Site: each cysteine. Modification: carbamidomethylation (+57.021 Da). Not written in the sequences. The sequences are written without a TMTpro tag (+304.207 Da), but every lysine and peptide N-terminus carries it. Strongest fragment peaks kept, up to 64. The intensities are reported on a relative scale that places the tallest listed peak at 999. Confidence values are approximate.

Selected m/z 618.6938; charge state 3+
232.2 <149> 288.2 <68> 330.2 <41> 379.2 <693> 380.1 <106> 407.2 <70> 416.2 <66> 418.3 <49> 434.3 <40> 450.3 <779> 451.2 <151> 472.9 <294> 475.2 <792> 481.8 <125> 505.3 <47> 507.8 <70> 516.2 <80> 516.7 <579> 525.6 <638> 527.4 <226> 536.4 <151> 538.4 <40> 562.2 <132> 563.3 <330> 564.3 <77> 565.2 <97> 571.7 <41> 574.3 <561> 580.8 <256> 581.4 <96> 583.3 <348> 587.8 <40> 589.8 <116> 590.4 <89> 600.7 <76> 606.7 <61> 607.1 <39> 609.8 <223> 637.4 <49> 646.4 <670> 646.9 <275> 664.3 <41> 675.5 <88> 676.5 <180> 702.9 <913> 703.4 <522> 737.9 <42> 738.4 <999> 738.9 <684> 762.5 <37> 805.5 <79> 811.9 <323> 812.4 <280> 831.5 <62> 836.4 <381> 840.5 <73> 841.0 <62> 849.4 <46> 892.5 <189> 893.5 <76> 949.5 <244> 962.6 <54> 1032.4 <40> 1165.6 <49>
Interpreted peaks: 232.2 -> y2, 379.2 -> y3, 380.1 -> y3 isotope, 418.3 -> b1, 450.3 -> y4, 451.2 -> y4 isotope, 472.9 -> b7-H2O++, 481.8 -> b7++, 505.3 -> b2, 525.6 -> b8++, 562.2 -> b3, 563.3 -> y5, 564.3 -> y5 isotope, 580.8 -> b9-H2O++, 589.8 -> b9++, 590.4 -> y11++, 637.4 -> b10-H2O++, 646.4 -> b10++, 675.5 -> b4 or y13++, 676.5 -> y6, 702.9 -> b11++, 738.4 -> b12++, 762.5 -> b5, 805.5 -> y7, 811.9 -> b13++, 840.5 -> b14++, 849.4 -> b6, 892.5 -> y8, 893.5 -> y8 isotope, 962.6 -> b7
Assignment: LSGISSLSELLAFGR [99%]
PTMs: only the fixed ones
Precursor mass error: +0.7 ppm
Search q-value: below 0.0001
Protein's organism: Streptomyces formicae
Stretches of unproven order: none

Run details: Species: Streptomyces formicae. Sample conditions: material: whole-cell biomass; medium: SFM agar; time: 5 days growth. Proteins were proteolysed with trypsin. MS/MS on Orbitrap Eclipse, fragmentation by CID. Fragment tolerance: 0.5 m/z.